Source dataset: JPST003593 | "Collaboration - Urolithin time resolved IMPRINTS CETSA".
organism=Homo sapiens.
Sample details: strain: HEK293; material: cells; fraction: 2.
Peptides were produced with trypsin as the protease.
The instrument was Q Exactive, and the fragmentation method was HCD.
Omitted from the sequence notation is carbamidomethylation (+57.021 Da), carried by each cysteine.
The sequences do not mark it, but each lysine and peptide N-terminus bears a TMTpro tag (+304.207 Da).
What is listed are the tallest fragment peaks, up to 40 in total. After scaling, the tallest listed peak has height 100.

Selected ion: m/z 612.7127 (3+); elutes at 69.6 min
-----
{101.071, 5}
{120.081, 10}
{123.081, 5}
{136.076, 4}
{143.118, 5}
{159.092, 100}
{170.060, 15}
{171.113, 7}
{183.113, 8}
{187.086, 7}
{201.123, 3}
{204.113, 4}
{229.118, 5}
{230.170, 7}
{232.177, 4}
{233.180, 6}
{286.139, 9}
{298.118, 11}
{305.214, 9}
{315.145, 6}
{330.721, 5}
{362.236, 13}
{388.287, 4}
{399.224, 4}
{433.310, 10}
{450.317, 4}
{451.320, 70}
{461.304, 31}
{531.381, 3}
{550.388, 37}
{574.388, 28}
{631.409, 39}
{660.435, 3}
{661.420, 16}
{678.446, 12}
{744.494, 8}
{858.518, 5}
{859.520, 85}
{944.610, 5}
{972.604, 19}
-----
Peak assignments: immonium Q 101.071 | internal-LG-CO 143.118 | immonium W 159.092 | internal-LG 171.113 | internal-LD-CO 201.123 | internal-LD 229.118 | internal-GLD 286.139 | whole tag 305.214 | internal-WQ 315.145 | b1 362.236 | internal-LGLD 399.224 | a2 433.310 | y1 451.320 | b2 461.304 | y2 550.388 | b3 574.388 | b4 631.409 | y3-H2O 660.435 | y3-NH3 661.420 | y3 678.446 | b5 744.494 | b6 859.520 | a7 944.610 | b7 972.604
Candidate: GVLGLDLWQVK
Est. probability: 99%
Alternatives: none close
Chemical formula: C74[13C]14H144N16[15N]4O21
Calculated mass: 1835.1166 Da
Precursor error: -0.2 ppm
Explained intensity: 84%
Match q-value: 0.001
Protein: Calreticulin (CALR, P27797)
Location: 312-322
Neutral mass: 1835.116 Da
Stretches of unproven order: none